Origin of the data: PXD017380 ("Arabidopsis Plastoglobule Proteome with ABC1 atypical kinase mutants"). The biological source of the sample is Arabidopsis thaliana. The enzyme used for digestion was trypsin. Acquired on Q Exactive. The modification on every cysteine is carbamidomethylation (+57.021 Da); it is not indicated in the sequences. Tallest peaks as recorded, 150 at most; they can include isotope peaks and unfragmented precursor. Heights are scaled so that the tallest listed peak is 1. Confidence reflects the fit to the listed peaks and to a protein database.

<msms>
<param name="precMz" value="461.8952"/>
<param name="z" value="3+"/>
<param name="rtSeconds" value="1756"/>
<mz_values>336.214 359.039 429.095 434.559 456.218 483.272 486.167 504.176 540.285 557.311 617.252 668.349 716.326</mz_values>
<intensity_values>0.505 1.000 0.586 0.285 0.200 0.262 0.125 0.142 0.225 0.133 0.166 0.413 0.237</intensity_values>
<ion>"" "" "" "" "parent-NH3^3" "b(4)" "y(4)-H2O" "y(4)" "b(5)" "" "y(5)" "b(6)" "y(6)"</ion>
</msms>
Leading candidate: HVVFGQVIEGM(+15.99)K and an aluminium ion in place of three protons (+23.958 Da), position not fixed by the fragments - low